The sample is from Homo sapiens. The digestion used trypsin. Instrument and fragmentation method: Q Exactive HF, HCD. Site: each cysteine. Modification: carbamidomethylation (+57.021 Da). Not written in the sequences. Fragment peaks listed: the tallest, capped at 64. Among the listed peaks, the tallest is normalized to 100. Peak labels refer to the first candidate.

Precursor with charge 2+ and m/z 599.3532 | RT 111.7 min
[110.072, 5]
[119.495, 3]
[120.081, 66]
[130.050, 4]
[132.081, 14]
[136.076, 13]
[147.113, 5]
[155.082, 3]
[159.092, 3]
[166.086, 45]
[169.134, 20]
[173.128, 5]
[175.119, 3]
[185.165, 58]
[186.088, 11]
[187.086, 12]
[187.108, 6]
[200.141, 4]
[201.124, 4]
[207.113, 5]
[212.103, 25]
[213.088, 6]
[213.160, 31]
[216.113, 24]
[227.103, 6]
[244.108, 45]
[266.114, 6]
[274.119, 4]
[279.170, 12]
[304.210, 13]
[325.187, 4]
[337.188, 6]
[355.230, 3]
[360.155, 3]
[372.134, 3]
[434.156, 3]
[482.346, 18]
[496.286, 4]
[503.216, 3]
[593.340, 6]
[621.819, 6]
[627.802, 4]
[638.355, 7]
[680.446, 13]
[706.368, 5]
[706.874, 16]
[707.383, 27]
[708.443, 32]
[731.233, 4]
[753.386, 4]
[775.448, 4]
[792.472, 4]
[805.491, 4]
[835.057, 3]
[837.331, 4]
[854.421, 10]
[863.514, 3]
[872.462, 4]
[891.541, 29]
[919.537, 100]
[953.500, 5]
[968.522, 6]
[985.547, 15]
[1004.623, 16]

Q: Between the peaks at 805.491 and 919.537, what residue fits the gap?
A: The residue mass of asparagine (N) is 114.043, which matches the gap of 114.046.

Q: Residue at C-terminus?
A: Phenylalanine [F].

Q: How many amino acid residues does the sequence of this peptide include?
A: It contains 10 residues.

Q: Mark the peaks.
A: 166.086 (y1); 279.170 (y2); 872.462 (y7); 985.547 (y8); 213.160 (b2); 482.346 (b4); 708.443 (b6); 805.491 (b7); 919.537 (b8); 968.522 (y8-NH3); 185.165 (a2); 680.446 (a6); 891.541 (a8); 212.103 (int PN); 227.103 (int PE); 325.187 (int PNL); 496.286 (int IRPE); 120.081 (imm. F)

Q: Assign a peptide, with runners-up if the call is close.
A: IVIRPEPNLF
Estimated probability: 0.99

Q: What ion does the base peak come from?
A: The m/z 919.537 peak is b8, meaning the first 8 residues (IVIRPEPN), charge 1+.